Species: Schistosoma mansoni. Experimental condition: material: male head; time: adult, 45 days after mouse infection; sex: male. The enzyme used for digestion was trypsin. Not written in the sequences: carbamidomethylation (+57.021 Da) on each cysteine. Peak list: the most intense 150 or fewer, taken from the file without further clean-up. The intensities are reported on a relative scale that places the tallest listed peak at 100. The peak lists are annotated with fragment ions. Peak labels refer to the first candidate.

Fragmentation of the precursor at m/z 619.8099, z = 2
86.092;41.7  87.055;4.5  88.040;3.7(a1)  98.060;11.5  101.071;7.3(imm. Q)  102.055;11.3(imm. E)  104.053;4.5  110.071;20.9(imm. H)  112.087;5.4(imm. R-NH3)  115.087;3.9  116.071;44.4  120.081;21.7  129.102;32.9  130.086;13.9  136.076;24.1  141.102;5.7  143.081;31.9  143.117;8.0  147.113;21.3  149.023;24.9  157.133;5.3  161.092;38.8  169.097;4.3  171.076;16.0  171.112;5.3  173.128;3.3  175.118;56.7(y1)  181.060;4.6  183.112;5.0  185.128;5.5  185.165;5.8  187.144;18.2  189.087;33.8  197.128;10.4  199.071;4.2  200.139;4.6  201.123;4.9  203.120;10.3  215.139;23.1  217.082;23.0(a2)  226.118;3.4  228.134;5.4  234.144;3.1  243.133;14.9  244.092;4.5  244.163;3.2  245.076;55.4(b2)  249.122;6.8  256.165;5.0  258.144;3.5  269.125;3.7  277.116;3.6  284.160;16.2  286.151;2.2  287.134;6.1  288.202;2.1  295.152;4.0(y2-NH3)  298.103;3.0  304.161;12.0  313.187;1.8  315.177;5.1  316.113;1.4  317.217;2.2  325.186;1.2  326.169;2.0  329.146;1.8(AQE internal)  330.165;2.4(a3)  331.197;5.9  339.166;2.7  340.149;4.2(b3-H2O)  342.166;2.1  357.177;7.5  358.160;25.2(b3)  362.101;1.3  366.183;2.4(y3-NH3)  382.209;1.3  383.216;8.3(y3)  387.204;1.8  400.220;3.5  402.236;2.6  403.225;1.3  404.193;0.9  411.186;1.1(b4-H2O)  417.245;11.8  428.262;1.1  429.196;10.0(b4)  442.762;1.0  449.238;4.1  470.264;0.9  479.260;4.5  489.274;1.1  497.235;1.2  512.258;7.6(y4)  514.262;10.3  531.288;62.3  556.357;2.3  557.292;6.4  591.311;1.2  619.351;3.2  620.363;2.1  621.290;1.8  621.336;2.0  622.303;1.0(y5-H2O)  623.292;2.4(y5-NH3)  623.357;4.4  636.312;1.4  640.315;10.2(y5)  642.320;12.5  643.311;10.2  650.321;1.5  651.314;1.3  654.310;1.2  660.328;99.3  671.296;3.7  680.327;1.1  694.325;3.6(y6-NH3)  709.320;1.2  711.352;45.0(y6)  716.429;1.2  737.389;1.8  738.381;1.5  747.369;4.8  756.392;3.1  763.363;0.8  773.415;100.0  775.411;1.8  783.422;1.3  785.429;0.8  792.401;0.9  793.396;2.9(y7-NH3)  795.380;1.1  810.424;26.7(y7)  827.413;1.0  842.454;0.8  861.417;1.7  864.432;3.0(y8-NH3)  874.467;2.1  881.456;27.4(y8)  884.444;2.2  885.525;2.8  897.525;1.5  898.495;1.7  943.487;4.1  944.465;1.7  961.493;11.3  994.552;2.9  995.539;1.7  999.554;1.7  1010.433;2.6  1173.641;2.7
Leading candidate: DELAVAQEAHR
Probability: 0.99
Modifications: none | Calculated monoisotopic mass: 1237.6051 Da | Precursor error: +0.1 ppm | Share of listed intensity explained: 26% | Cleavages seen: 8 of 10